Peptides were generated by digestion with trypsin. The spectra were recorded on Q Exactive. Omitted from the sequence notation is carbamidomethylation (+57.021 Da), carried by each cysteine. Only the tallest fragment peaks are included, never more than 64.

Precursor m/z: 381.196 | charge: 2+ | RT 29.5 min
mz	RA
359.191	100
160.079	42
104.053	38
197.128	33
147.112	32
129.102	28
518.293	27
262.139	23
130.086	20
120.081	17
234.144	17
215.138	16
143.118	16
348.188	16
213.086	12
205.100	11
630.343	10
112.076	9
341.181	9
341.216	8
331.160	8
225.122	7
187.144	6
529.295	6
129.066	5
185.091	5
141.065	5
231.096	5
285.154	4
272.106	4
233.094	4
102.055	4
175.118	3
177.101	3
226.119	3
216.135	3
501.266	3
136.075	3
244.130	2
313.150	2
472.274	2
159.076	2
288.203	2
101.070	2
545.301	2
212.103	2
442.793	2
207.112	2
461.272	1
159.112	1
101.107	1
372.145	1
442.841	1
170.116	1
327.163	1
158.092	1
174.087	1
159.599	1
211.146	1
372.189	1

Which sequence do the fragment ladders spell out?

Since the precursor at m/z 381.196 has charge 2+, its neutral mass is 760.377 Da.

y series, C-terminal residue first, counted from water plus a proton (19.018):
y1 147.112: +128.094 = K
y2 262.139: +115.027 = D
y3 359.191: +97.052 = P
y4 472.274: +113.083 = L/I
y5 529.295: +57.021 = G
y6 630.343: +101.048 = T
Between the last y ion and the whole peptide (MH+): 131.04 = M

Match = MTGIPDK, mass (calc.) = 760.379 Da. Note that the steps do not separate L from I.

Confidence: 0.99
What each peak is: [(147.112, "y1"), (262.139, "y2"), (359.191, "y3"), (472.274, "y4"), (529.295, "y5"), (630.343, "y6"), (233.094, "b2"), (129.102, "y1-H2O"), (130.086, "y1-NH3"), (244.130, "y2-H2O"), (341.181, "y3-H2O"), (272.106, "b3-H2O"), (205.100, "a2"), (372.189, "p-H2O 2+"), (141.065, "int. TG-H2O"), (159.076, "int. TG"), (185.091, "int. PD-CO"), (213.086, "int. PD"), (101.107, "immonium K"), (104.053, "immonium M")]